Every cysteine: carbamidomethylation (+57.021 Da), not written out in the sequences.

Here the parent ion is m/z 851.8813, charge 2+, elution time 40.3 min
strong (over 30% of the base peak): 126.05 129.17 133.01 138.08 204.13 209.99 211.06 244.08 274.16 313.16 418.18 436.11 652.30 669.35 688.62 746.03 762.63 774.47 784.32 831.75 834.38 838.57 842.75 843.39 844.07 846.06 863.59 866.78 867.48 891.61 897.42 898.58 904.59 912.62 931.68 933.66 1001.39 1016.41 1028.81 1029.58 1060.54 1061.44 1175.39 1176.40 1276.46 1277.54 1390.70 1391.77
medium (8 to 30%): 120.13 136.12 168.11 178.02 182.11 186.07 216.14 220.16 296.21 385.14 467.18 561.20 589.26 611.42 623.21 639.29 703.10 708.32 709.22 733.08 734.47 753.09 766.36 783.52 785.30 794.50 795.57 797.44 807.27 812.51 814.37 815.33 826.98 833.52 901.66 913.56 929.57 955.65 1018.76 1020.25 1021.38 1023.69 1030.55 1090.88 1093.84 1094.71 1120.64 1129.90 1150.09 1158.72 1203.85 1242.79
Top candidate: QALNTDYLDSDYQ[+0.9840]R (confidence 98%)
Molecular formula: C72H107N19O29; Theoretical neutral mass: 1701.7482 Da; Explained intensity: 22%; Backbone bonds with an ion: 8 of 13; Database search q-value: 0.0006; Protein match: Endonuclease domain-containing 1 protein (ENDOD1, O94919); Location: 128-141; Precursor neutral mass: 1701.748 Da; Residues the ladder does not order: Q1-L3, S10-D11, Y12-R14
Matched peaks: 136.12 = imm Y, 182.11 = b2-H2O, 296.21 = b3-NH3, 313.16 = b3, 467.18 = y3, 669.35 = y5, 766.36 = y6-H2O, 784.32 = y6, 785.30 = y6 M+1, 842.75 = precursor-H2O++, 897.42 = y7, 898.58 = y7 M+1, 1060.54 = y8, 1175.39 = y9, 1176.40 = y9 M+1, 1276.46 = y10, 1277.54 = y10 M+1, 1390.70 = y11, 1391.77 = y11 M+1

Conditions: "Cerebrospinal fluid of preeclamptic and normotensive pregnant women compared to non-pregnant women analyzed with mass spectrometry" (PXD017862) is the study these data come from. Sample origin: Homo sapiens. Conditions of this sample: material: cerebrospinal fluid. The sample was digested using trypsin. The mass spectrometer used was Orbitrap Fusion Lumos, with HCD as the fragmentation method. Fragment m/z values are accurate only to about 0.5.